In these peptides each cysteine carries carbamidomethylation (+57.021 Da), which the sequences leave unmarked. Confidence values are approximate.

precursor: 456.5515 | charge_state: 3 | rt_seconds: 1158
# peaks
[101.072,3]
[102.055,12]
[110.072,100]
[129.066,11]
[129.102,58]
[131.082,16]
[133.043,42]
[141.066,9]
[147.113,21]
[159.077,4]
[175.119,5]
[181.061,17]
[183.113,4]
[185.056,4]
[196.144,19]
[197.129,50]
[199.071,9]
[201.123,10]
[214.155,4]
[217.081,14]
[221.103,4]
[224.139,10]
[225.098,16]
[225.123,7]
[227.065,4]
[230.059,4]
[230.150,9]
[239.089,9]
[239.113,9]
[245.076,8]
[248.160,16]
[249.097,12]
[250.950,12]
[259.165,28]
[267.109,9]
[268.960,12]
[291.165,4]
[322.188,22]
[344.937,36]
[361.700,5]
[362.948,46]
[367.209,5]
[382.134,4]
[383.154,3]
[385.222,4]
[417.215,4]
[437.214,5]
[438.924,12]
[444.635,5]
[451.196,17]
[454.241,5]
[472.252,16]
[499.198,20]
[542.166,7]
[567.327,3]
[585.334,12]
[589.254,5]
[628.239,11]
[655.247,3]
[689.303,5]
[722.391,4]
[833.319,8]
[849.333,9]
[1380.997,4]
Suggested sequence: QLCDEHLSHTK
Chance of being right: 99%
Calculated mass: 1366.6299 Da | Error: +2.0 ppm | Backbone bonds with an ion: 6 of 10 | Source protein: Transcription elongation factor GreA (greA, A0A0B7GV08) | Residues: 52-62 | Neutral mass: 1366.633 Da | Order not shown by the fragments: Q1-E5
Fragment ions: y1 147.113, y2 248.160, y3 385.222, y4 472.252, y5 585.334, y6 722.391, y6++ 361.700, y1-H2O 129.102, y2-H2O 230.150, y3-H2O 367.209, y4-H2O 454.241, y5-H2O 567.327, y7-H2O++ 417.215, b2-H2O 224.139, b2-NH3 225.123, b4-H2O 499.198, b5-H2O 628.239, b6-H2O++ 383.154, a1 101.072, a2 214.155, DEH internal 382.134, CDEH internal 542.166, immonium E 102.055, immonium H 110.072, immonium C(cam) 133.043
Looks chimeric with: EDLSACTHCGSK (3+, m/z 455.52): b2 245.076, y3 291.165, y4 451.196, y6 689.303, y7 849.333

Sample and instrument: Cleaved with trypsin. Instrument | Q Exactive.